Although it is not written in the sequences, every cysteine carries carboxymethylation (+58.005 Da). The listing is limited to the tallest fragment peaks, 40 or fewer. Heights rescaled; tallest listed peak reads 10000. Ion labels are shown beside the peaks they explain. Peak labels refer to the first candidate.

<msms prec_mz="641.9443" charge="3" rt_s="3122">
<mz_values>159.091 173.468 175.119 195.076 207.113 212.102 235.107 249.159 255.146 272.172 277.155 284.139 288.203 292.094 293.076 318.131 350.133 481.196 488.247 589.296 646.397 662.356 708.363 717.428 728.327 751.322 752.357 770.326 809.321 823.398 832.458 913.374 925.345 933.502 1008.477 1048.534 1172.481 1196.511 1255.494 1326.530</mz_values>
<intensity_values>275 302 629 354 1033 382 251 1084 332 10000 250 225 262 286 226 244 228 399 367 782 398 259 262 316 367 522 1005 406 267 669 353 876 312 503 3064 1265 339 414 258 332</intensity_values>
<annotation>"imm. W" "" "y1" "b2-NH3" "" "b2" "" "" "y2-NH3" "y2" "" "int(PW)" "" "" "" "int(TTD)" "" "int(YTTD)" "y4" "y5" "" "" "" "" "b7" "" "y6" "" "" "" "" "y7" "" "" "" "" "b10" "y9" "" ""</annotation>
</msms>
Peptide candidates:
- NPDADKSPWCYTTDPR (0.99)
Chemical formula: C82H118N22O30S
Theoretical neutral mass: 1922.8105 Da
Matched intensity: 56%
Bond coverage: 8 of 15
Precursor neutral mass: 1922.811 Da
Order taken from the database: N1-P2, D3-S7, P8-W9, T13-D14

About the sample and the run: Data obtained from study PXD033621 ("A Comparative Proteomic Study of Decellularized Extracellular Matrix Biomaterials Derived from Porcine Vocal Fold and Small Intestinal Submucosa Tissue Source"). Organism(s): Sus scrofa. Enzymatic digestion was performed using trypsin. Tandem mass spectra were obtained on Orbitrap Fusion.